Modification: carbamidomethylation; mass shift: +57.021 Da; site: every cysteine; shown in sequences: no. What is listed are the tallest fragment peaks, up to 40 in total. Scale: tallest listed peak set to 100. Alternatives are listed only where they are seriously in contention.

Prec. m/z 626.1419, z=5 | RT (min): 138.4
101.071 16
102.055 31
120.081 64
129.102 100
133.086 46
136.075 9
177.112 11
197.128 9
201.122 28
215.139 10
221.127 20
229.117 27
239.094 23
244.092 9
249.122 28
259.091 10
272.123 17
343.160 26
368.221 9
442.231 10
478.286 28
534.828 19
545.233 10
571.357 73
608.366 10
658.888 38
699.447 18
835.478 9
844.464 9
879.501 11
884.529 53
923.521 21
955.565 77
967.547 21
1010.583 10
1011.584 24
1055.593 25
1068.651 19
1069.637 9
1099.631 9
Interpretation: VGDAVQNAKAIDSAVEELTFIAGQKPVVTR
Reliability: 0.90
Other candidates: nothing close
Molecular formula: C137H228N38O45 | Monoisotopic mass: 3125.6721 Da | Intensity explained: 76% | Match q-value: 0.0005 | Species: Bacillus subtilis | Order not fixed by the main ion series: V1-D3, Q6-V15, E16-L18, G23-Q24, P26-R30
Explained peaks:
101.071 16 Imm-Q
102.055 31 Imm-E
120.081 64 Imm-F
129.102 100 a2
133.086 46 none
136.075 9 none
177.112 11 none
197.128 9 internal PV
201.122 28 internal VT
215.139 10 internal LT
221.127 20 internal TF-CO
229.117 27 internal ID
239.094 23 none
244.092 9 internal GDA
249.122 28 internal TF
259.091 10 internal EE
272.123 17 b3
343.160 26 b4
368.221 9 none
442.231 10 b5
478.286 28 y9^2
534.828 19 y10^2
545.233 10 none
571.357 73 y5
608.366 10 y11^2
658.888 38 y12^2
699.447 18 y6
835.478 9 y15-H2O^2
844.464 9 y15^2
879.501 11 none
884.529 53 y8
923.521 21 none
955.565 77 y9
967.547 21 none
1010.583 10 none
1011.584 24 none
1055.593 25 none
1068.651 19 y10
1069.637 9 none
1099.631 9 none

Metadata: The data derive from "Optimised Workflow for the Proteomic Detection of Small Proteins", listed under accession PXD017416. Biological source: Bacillus subtilis subsp. subtilis str. 168. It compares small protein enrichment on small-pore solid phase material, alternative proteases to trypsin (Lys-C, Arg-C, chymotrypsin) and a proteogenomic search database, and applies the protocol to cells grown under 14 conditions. Conditions of this sample: strain: 168 trp+; material: cells (intracellular proteins); extract: Lys-C digest; method: Q Exactive, HCD. For digestion, trypsin was used. Peptides were fragmented with HCD.